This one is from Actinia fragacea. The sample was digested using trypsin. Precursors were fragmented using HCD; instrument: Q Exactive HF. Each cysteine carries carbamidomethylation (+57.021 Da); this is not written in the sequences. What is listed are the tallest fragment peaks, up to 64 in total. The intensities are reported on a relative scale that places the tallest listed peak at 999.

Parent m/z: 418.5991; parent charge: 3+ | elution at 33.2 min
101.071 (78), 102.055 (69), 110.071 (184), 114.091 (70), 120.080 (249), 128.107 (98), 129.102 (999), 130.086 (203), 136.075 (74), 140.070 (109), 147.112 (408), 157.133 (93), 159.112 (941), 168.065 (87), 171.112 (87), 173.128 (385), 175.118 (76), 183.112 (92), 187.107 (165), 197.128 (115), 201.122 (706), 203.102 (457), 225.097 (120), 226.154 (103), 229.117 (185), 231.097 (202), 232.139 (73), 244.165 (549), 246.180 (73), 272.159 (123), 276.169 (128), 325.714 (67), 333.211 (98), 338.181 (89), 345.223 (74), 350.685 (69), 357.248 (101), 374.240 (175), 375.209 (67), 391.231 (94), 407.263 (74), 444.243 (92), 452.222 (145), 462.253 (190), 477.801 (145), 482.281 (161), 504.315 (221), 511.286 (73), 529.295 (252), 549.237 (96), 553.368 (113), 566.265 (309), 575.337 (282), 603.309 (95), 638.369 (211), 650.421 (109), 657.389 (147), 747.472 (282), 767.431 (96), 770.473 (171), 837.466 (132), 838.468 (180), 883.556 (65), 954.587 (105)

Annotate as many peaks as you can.
* 147.112 = y1
* 246.180 = y2
* 159.112 = y3^2
* 529.295 = y5
* 657.389 = y6
* 770.473 = y7
* 883.556 = y8
* 954.587 = y9
* 477.801 = y9^2
* 201.122 = b2
* 129.102 = y1-H2O
* 130.086 = y1-NH3
* 511.286 = y5-H2O
* 183.112 = b2-H2O
* 173.128 = a2
* 272.159 = int. TVA

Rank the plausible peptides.
VTVAIIKPDAVK (99%)

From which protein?
guanylate kinase (LOC116288068, A0A6P8H575, Actinia tenebrosa), residues 224 to 235.

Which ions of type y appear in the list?
y1, y2, y3, y5, y6, y7, y8 and y9.

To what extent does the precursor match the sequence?
Expected m/z 418.5991; deviation 0.0 ppm.

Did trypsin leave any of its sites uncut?
No, none.